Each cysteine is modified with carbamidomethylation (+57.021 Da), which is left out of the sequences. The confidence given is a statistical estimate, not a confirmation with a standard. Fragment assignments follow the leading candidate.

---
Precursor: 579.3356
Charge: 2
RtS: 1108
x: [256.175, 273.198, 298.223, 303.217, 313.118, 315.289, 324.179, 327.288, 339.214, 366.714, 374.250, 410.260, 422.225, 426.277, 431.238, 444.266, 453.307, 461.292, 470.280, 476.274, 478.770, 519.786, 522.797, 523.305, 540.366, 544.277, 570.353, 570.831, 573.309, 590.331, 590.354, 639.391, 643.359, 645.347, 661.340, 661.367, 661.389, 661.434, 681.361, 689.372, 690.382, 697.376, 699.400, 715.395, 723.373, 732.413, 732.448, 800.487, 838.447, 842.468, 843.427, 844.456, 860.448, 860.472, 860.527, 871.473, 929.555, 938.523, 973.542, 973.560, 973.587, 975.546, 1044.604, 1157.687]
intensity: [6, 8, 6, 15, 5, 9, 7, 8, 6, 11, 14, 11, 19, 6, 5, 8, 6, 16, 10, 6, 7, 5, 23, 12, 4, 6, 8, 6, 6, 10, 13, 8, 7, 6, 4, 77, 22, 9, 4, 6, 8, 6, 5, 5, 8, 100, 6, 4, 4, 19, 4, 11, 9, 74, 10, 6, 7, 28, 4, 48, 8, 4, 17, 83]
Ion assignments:
303.217  y2
374.250  y3
461.292  y4
590.331  y5
661.367  y6
732.413  y7
860.448  y8
973.542  y9
1044.604  y10
522.797  y10 2+
426.277  b4
697.376  b7
444.266  y4-NH3
573.309  y5-NH3
643.359  y6-H2O
842.468  y8-H2O
843.427  y8-NH3
422.225  y8-NH3 2+
478.770  y9-NH3 2+
838.447  b9-NH3
570.831  p-NH3 2+
Possible sequences:
* LALQAAESAKR [99%]
Modified residues: none
Share of listed intensity explained: 42%
Cleavages seen: 9 of 10
Order taken from the database: K10-R11

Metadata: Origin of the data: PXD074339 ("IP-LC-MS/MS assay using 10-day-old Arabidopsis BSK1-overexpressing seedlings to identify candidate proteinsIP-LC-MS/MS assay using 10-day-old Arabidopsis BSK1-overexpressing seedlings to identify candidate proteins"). The material is from Arabidopsis thaliana. Sample details: material: seedlings; time: 10 days; extract: anti-GFP immunoprecipitation. The digest was prepared with trypsin. These are CID spectra acquired on timsTOF Pro.